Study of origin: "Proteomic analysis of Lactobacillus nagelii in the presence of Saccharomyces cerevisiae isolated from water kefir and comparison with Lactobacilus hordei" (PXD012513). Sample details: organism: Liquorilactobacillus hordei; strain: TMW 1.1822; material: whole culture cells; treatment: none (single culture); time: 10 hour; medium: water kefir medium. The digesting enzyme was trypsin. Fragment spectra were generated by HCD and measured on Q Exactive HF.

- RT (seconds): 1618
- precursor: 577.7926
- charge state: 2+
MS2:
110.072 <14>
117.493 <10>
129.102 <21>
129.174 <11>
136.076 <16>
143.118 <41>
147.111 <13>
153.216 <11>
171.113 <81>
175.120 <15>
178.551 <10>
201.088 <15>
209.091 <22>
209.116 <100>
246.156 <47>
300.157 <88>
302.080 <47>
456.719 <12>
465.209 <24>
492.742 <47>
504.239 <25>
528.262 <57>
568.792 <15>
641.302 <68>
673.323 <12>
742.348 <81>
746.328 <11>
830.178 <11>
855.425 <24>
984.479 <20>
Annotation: y1 = 175.120, y2 = 246.156, y4 = 504.239, y5 = 641.302, y6 = 742.348, y7 = 855.425, y8 = 984.479, y8^2 = 492.742, y9^2 = 528.262, b2 = 171.113, b3 = 300.157, a2 = 143.118, prec-H2O^2 = 568.792, internal-AE = 201.088, Imm-H = 110.072
Hits:
1. VAELTHEEAR | 99%
Modifications: none
Molecular formula: C48H79N15O18
Cleavages seen: 8 of 9
Source protein: Ribonuclease Y (rny, A0A3Q8CYA6)
Protein's organism: Liquorilactobacillus hordei
Stretches of unproven order: none